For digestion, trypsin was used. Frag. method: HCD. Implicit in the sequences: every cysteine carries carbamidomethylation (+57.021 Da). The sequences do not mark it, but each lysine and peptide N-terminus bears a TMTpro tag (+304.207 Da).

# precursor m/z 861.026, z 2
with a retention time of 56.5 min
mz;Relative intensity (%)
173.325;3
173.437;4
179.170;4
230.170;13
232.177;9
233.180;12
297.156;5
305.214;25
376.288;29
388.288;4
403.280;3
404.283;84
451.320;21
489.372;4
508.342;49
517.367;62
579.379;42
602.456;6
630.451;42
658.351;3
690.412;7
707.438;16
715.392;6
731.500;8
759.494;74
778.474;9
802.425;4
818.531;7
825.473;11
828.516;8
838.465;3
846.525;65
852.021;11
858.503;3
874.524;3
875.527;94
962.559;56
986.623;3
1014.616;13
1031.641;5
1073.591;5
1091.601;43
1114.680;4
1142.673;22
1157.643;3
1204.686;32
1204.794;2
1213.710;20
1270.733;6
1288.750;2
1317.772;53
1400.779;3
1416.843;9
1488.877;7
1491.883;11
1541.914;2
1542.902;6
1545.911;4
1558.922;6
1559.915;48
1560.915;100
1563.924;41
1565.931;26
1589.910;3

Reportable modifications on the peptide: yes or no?
No.

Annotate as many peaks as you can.
PAQ internal	297.156
whole tag	305.214
a1	376.288
b1	404.283
y1	451.320
a2	489.372
y2	508.342
b2	517.367
y3	579.379
a3	602.456
b3	630.451
y4-17	690.412
y4	707.438
a4	731.500
b4	759.494
y5	778.474
a5	818.531
b5-18	828.516
b5	846.525
prec-18^2	852.021
y6-17	858.503
y6	875.527
y7	962.559
a7	986.623
b7	1014.616
y8-18	1073.591
y8	1091.601
a8	1114.680
b8	1142.673
y9	1204.686
b9	1213.710
b10	1270.733
y10	1317.772

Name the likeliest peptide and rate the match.
  VLLESPAQAGK: 99%

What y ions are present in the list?
y1, y2, y3, y4, y5, y6, y7, y8, y9 and y10.